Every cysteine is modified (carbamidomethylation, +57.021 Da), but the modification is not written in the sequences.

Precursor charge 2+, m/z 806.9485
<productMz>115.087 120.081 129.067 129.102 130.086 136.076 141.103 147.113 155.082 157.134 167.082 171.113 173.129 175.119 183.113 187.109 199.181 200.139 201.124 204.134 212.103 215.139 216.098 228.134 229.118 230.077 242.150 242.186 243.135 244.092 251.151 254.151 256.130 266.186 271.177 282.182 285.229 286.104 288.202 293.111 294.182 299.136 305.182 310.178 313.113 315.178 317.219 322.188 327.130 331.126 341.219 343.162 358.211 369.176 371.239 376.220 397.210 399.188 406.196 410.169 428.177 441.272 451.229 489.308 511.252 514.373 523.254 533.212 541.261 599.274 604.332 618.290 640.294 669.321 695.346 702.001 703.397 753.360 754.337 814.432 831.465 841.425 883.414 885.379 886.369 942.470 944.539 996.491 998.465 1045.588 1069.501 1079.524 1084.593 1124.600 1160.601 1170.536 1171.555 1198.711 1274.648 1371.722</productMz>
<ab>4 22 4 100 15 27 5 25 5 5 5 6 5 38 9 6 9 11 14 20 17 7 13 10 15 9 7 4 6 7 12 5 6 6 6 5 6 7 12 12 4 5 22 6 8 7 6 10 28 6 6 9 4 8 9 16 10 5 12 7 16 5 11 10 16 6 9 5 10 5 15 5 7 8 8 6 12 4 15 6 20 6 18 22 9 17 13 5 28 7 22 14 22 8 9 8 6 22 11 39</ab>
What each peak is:
129.102  y1-H2O
130.086  y1-NH3
147.113  y1
187.109  y2-NH3
204.134  y2
242.186  b2
305.182  y3
313.113  internal NDT-H2O
327.130  internal PND
331.126  internal NDT
341.219  internal IQV
343.162  internal QVD
358.211  y4-H2O
376.220  y4
428.177  internal PNDT
489.308  y5
541.261  internal PNDTI
604.332  y6
669.321  internal PNDTIQ
703.397  y7
814.432  y8-NH3
831.465  y8
944.539  y9
1045.588  y10
1124.600  b10
1274.648  y12
1371.722  y13
Possible identities:
1. IKPNDTIQVDIATGK - 99%
Modifications: none | Intensity explained: 38% | Cleavages seen: 12 of 14 | Observed mass: 1611.882 Da | Peptide ends: one end was not made by the enzyme | Order not shown by the fragments: I1-K2, N4-D5

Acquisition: The sample was sourced from Schistosoma mansoni. Experimental condition: material: male head; time: adult, 45 days after mouse infection; sex: male. The peptides result from digestion with trypsin.